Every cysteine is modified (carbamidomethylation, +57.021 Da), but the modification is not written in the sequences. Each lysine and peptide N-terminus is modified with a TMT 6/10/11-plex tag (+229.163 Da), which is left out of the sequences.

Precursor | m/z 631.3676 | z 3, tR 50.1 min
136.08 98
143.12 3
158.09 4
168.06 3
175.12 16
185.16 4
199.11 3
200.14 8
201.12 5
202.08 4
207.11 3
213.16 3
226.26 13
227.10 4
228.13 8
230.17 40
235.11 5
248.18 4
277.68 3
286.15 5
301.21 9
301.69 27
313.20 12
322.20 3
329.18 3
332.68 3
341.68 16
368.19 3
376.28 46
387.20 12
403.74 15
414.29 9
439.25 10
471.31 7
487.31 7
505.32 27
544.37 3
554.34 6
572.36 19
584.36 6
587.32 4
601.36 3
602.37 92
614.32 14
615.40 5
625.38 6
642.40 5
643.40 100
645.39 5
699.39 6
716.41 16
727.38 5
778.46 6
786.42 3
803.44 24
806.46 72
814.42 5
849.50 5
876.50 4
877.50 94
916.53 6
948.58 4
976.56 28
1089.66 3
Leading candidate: AIGTAYAVLSNPEK
Chance of being right: 99%
Modified residues: only the fixed ones | Molecular formula: C80[13C]8H144N18[15N]2O25 | Theoretical neutral mass: 1891.0821 Da | Precursor mass error: -0.6 ppm | Matched intensity: 80% | Protein's organism: Homo sapiens | Measured neutral mass: 1891.081 Da
Explained peaks: 136.08: immonium Y; 185.16: int(VL-CO); 199.11: int(PE-CO); 201.12: int(LS); 202.08: int(SN); 207.11: int(AY-CO); 213.16: int(VL); 227.10: int(PE); 230.17: whole tag; 235.11: int(AY); 301.21: b1; 301.69: y3^2+; 376.28: y1; 414.29: b2; 471.31: b3; 487.31: y2-H2O; 505.32: y2; 544.37: a4; 554.34: b4-H2O; 572.36: b4; 584.36: y3-H2O; 602.37: y3; 615.40: a5; 625.38: b5-H2O; 643.40: b5; 699.39: y4-NH3; 716.41: y4; 778.46: a6; 786.42: y5-NH3; 803.44: y5; 806.46: b6; 849.50: a7; 877.50: b7; 916.53: y6; 976.56: b8

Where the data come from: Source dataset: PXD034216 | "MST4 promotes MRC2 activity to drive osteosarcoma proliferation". The sample originates from Homo sapiens. The sample: strain: SaOS-2; material: osteosarcoma cells; tmt mix: MST4 overexpression and empty vector control, three replicates each. The digest was prepared with trypsin. Fragment spectra were generated by HCD and measured on Orbitrap Fusion.